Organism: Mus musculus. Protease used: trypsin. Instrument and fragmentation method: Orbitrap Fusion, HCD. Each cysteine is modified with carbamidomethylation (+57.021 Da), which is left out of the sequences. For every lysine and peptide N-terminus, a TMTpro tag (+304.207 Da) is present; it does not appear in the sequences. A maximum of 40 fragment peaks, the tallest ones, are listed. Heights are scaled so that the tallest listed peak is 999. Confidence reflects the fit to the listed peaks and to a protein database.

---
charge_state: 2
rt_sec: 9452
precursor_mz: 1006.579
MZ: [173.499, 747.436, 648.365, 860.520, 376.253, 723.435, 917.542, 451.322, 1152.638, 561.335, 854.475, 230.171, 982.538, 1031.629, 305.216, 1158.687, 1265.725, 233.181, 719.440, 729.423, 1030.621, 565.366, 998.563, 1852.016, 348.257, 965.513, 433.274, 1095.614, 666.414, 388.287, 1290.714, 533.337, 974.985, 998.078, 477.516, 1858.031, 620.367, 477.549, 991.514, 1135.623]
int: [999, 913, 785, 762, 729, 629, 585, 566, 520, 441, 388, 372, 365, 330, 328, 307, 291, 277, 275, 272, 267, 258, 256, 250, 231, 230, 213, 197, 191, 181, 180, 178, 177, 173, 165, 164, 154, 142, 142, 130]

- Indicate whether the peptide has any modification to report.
  No modifications to list.

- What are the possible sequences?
  - AGQSVIGLQMGTNK (prob. 0.99)

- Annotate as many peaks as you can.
  - 305.216: intact tag
- 348.257: a1
- 376.253: b1
- 433.274: b2
- 451.322: y1
- 533.337: a3
- 561.335: b3
- 565.366: y2
- 620.367: a4
- 648.365: b4
- 666.414: y3
- 719.440: a5
- 723.435: y4
- 729.423: b5-H2O
- 747.436: b5
- 854.475: y5
- 860.520: b6
- 917.542: b7
- 965.513: y6-NH3
- 982.538: y6
- 1030.621: b8
- 1031.629: b8 iso1
- 1095.614: y7
- 1135.623: y8-NH3
- 1152.638: y8
- 1158.687: b9
- 1265.725: y9

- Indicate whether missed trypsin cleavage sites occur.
  Missed sites: 0.

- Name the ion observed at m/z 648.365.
  The ion b4 gives the peak at m/z 648.365; it corresponds to the first 4 residues (AGQS), charge 1+.

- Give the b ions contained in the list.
  b1, b2, b3, b4, b5, b6, b7, b8 and b9.